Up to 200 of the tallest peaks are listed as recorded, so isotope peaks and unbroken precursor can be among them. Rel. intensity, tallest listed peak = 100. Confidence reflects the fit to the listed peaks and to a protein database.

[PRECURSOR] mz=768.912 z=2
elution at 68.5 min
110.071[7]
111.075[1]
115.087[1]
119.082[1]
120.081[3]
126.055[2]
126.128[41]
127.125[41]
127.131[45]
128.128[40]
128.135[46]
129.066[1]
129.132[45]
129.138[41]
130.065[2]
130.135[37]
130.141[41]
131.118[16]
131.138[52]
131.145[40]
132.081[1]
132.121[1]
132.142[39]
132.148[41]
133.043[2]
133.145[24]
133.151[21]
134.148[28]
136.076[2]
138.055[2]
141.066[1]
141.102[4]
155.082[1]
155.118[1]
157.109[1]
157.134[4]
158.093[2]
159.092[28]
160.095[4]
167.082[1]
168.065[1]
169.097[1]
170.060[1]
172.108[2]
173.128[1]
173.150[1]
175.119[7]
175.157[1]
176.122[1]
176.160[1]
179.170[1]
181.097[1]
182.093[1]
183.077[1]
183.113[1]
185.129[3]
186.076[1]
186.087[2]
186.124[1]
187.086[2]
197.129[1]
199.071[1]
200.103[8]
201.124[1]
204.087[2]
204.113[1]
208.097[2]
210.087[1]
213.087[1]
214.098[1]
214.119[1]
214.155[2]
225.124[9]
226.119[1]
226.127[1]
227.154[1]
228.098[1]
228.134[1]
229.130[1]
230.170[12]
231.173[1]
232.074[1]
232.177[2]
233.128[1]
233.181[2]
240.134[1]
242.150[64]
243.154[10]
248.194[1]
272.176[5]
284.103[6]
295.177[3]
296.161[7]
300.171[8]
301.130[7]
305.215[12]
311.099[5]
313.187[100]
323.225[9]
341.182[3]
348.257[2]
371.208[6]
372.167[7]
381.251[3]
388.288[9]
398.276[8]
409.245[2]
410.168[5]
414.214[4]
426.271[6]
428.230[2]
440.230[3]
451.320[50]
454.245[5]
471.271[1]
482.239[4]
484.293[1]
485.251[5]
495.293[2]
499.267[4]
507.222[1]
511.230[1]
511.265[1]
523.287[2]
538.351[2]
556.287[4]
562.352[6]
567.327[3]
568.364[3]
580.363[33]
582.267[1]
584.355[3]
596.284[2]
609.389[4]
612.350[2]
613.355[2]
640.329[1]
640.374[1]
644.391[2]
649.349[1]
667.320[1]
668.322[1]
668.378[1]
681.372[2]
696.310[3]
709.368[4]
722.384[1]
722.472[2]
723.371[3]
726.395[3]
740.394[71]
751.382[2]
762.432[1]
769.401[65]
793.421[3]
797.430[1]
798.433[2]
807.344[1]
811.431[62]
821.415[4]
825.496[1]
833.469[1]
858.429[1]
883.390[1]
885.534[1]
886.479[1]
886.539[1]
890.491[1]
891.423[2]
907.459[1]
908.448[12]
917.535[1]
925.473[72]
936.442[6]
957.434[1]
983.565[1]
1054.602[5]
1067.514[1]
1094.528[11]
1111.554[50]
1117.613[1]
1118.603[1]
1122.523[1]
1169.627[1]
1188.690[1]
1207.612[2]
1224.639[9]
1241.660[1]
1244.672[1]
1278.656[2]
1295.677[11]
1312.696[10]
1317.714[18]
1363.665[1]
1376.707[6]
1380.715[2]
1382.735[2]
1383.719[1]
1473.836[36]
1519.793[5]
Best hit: LQALWNAC(cam)EK(tmtpro) - 0.99
Mods: carbamidomethylation on C8 and a TMTpro tag on K10 | Formula: C62[13C]7H110N16[15N]2O19S | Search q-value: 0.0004 | Species: Rattus norvegicus | Measured neutral mass: 1535.809 Da
What each peak is: reporter ion (126.13) | reporter ion (127.13) | reporter ion (127.13) | reporter ion (128.13) | reporter ion (128.14) | reporter ion (129.13) | reporter ion (129.14) | reporter ion (130.14) | reporter ion (130.14) | reporter ion (131.14) | reporter ion (131.15) | reporter ion (132.14) | reporter ion (132.15) | immonium C(cam) (133.04) | reporter ion (133.15) | reporter ion (133.15) | reporter ion (134.15) | internal AL-CO (157.13) | internal NA-CO (158.09) | immonium W (159.09) | immonium W+i (160.10) | internal QA-CO (172.11) | internal AL (185.13) | internal NA (186.09) | internal QA (200.10) | a2 (214.16) | b2-NH3 (225.12) | b2-NH3+i (226.13) | internal AC(cam) (232.07) | b2 (242.15) | b2+i (243.15) | internal LW-CO (272.18) | b3-H2O (295.18) | b3-NH3 (296.16) | internal LW (300.17) | internal WN (301.13) | whole tag (305.22) | b3 (313.19) | internal ALW (371.21) | internal WNA (372.17) | a4 (398.28) | b4-NH3 (409.25) | internal LWN (414.21) | b4 (426.27) | y1 (451.32) | internal ALWN (485.25) | internal QALW (499.27) | y2-H2O (562.35) | y2 (580.36) | a5 (584.36) | b5 (612.35) | b6-NH3 (709.37) | y3-H2O (722.38) | y3-NH3 (723.37) | b6 (726.40) | y3 (740.39) | y4-H2O (793.42) | b7 (797.43) | y4 (811.43) | y5-H2O (907.46) | y5-NH3 (908.45) | y5 (925.47) | y6-NH3 (1094.53) | y6 (1111.55) | y7-NH3 (1207.61) | y7 (1224.64) | y8-NH3 (1278.66) | y8 (1295.68)

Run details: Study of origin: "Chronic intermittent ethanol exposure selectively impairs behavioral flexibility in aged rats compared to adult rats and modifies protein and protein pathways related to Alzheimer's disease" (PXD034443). Species of origin: Rattus norvegicus. Digestion was done with trypsin. Instrument: Q Exactive HF.